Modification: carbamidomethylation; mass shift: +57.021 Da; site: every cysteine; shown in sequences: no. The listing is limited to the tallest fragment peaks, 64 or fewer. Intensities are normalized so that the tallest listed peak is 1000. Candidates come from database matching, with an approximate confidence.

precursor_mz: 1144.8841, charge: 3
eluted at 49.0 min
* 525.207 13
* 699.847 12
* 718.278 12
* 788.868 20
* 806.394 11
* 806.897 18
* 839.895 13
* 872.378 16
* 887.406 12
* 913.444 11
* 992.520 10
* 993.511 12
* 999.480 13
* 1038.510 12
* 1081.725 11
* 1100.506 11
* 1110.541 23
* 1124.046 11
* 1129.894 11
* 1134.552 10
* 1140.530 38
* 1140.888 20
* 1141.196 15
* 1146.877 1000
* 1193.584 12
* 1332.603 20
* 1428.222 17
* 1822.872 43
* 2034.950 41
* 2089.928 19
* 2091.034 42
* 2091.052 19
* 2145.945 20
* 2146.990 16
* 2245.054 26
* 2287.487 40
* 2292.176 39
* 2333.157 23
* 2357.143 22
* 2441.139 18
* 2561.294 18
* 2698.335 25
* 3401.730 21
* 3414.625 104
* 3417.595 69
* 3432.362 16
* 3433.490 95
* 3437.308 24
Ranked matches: {"NMGFEGVHLDIEPHVFPDYKDNVELYAQR": 0.90}
Elemental formula: C155H226N40O47S
Theoretical neutral mass: 3431.6245 Da
Explained intensity: 14%
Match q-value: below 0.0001
Neutral mass: 3431.630 Da
Order taken from the database: N1-V7, L9-D10, P13-H14, V15-F16, P17-D18, Y19-D21, N22-R29
What each peak is:
* 525.207 13 unknown
* 699.847 12 y11^2
* 718.278 12 unknown
* 788.868 20 b14^2
* 806.394 11 unknown
* 806.897 18 unknown
* 839.895 13 unknown
* 872.378 16 b8
* 887.406 12 unknown
* 913.444 11 unknown
* 992.520 10 y8
* 993.511 12 unknown
* 999.480 13 unknown
* 1038.510 12 unknown
* 1081.725 11 unknown
* 1100.506 11 unknown
* 1110.541 23 y18^2
* 1124.046 11 unknown
* 1129.894 11 unknown
* 1134.552 10 unknown
* 1140.530 38 unknown
* 1140.888 20 unknown
* 1141.196 15 unknown
* 1146.877 1000 unknown
* 1193.584 12 unknown
* 1332.603 20 unknown
* 1428.222 17 unknown
* 1822.872 43 b16
* 2034.950 41 b18
* 2089.928 19 unknown
* 2091.034 42 y17
* 2091.052 19 unknown
* 2145.945 20 unknown
* 2146.990 16 unknown
* 2245.054 26 unknown
* 2287.487 40 unknown
* 2292.176 39 unknown
* 2333.157 23 y19
* 2357.143 22 unknown
* 2441.139 18 b21
* 2561.294 18 y21
* 2698.335 25 y22
* 3401.730 21 unknown
* 3414.625 104 unknown
* 3417.595 69 unknown
* 3432.362 16 unknown
* 3433.490 95 unknown
* 3437.308 24 unknown

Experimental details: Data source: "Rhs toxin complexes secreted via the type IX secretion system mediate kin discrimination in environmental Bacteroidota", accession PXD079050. Species sampled: Chryseobacterium nematophagum. The sample: material: culture supernatant (secreted proteins); genotype: wild type; time: overnight culture; extract: TCA precipitation. Cleaved with trypsin. MS used: timsTOF HT.